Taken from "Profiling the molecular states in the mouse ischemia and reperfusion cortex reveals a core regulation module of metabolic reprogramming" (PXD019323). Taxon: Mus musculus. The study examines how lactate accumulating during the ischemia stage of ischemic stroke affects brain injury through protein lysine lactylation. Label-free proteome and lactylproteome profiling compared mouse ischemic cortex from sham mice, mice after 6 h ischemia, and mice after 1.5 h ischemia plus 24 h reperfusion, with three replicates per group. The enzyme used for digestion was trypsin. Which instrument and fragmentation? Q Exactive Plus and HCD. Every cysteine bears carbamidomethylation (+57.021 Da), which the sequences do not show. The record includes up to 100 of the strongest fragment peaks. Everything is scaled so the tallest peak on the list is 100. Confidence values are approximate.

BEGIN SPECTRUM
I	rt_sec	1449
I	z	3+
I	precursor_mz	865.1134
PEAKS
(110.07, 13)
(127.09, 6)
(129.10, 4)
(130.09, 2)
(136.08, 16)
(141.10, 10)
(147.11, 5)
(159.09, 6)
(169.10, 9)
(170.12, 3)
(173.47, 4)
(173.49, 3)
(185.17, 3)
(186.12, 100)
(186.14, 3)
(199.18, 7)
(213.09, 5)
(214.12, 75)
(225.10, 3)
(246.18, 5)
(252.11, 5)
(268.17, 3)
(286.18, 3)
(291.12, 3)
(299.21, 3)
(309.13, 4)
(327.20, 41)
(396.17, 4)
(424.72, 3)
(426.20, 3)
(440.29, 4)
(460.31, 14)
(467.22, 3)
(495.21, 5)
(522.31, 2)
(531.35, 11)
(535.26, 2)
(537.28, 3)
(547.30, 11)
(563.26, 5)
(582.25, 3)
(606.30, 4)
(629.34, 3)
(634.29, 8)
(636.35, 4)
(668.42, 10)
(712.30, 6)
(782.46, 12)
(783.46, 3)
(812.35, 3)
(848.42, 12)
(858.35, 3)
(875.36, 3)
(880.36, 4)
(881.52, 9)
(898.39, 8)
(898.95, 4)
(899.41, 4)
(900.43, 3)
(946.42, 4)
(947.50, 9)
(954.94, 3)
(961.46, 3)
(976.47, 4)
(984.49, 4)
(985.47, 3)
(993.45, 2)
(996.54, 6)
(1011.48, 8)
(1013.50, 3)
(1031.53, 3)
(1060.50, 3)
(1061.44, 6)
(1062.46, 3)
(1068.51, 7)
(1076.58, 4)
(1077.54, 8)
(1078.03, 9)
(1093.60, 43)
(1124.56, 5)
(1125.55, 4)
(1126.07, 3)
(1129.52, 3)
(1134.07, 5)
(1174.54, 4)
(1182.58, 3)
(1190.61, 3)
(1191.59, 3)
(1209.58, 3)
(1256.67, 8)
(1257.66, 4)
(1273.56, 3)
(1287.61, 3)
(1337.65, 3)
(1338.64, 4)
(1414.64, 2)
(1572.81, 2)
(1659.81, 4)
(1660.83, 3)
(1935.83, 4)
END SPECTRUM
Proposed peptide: NVIIWGNHSSTQYPDVNHAK[hydroxyisobutyryl]VK, good
PTMs: hydroxyisobutyrylation on K20; Molecular formula: C116H177N33O35; Theoretical neutral mass: 2592.3085 Da; Precursor error: +3.8 ppm; Backbone bonds with an ion: 18 of 21; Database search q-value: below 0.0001; Protein: Malate dehydrogenase, cytoplasmic (Mdh1, P14152); Location: 180-201; Organism: Mus musculus; Order not fixed by the main ion series: N1-V2, G6-N7, S10-T11
Peak annotations: [(110.07, "imm H"), (129.10, "y1-H2O"), (130.09, "y1-NH3"), (136.08, "imm Y"), (147.11, "y1"), (159.09, "imm W"), (186.12, "a2"), (213.09, "internal PD"), (214.12, "b2"), (225.10, "internal HS"), (246.18, "y2"), (252.11, "internal NH"), (286.18, "internal AK[hydroxyisobutyryl]"), (299.21, "a3"), (309.13, "internal GNH"), (327.20, "b3"), (396.17, "internal GNHS"), (426.20, "internal PDVN"), (440.29, "b4"), (460.31, "y3"), (495.21, "internal WGNH"), (522.31, "internal HAK[hydroxyisobutyryl]V"), (531.35, "y4"), (537.28, "internal NHAK[hydroxyisobutyryl]"), (547.30, "y9++"), (563.26, "internal PDVNH"), (634.29, "internal PDVNHA"), (668.42, "y5"), (782.46, "y6"), (881.52, "y7"), (898.95, "y15++"), (954.94, "b17-NH3++"), (984.49, "y17++"), (996.54, "y8"), (1068.51, "y18-H2O++"), (1076.58, "y9-NH3"), (1077.54, "y18++"), (1093.60, "y9"), (1125.55, "y19-NH3++"), (1134.07, "y19++"), (1190.61, "y20++"), (1191.59, "b11-H2O"), (1209.58, "b11"), (1256.67, "y10"), (1337.65, "b12"), (1338.64, "b12 13C"), (1572.81, "y13"), (1659.81, "y14")]